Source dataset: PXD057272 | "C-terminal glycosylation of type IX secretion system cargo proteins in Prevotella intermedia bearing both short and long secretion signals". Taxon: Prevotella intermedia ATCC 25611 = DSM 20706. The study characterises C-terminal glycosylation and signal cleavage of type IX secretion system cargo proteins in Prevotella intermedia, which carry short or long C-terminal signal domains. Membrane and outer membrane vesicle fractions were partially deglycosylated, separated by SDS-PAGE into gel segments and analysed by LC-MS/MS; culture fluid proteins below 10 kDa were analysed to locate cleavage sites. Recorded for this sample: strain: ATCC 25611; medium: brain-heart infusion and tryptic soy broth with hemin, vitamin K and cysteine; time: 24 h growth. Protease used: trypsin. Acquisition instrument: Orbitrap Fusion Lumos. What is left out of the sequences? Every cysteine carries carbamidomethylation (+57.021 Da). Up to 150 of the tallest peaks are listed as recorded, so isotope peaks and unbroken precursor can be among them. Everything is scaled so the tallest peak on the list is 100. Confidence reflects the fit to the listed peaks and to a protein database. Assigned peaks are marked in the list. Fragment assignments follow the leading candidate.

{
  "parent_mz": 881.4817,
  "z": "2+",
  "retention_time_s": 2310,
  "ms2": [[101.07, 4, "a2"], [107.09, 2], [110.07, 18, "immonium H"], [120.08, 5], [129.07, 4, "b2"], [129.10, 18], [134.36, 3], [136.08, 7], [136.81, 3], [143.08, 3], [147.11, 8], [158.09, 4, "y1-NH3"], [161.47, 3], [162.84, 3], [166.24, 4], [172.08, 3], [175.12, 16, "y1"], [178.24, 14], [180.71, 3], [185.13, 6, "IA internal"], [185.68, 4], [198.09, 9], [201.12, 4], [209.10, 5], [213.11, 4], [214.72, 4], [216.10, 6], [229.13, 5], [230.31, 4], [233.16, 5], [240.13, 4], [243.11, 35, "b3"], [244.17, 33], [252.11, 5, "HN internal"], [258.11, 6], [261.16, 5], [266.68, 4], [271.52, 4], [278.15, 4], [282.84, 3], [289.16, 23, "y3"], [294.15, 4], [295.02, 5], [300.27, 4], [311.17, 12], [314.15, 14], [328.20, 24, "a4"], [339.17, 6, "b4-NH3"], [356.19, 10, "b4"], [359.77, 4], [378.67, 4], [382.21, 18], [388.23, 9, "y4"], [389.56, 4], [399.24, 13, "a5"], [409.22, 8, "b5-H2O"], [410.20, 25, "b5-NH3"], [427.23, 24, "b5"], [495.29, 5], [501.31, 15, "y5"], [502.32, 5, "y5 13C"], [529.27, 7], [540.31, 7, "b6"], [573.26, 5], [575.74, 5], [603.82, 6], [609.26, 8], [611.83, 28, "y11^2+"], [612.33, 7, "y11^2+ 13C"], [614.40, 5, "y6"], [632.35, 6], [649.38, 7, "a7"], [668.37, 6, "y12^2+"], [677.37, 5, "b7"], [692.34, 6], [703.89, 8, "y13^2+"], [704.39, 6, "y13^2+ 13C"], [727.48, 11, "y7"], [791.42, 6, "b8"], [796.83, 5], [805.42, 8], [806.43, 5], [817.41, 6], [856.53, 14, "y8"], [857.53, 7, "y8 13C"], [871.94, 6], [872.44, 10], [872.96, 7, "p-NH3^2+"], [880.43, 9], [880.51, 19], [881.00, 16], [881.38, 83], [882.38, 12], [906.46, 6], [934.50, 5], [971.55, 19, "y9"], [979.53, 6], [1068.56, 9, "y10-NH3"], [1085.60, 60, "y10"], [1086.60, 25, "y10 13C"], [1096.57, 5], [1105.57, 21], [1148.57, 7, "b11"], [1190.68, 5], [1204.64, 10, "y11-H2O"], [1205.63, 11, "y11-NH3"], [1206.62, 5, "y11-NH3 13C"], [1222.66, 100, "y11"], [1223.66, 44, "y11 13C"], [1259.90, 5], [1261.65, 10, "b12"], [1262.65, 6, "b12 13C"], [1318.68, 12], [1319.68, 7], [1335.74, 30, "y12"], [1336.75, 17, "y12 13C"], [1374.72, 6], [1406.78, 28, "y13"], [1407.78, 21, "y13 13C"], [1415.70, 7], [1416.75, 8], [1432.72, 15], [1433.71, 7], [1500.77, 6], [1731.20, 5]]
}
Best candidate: AGNIAIHNDELILVGGR
Probability: 99%
PTMs: none
Precursor mass error: -2.5 ppm
Explained intensity: 56%
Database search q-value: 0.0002
Termini: one end was not made by the enzyme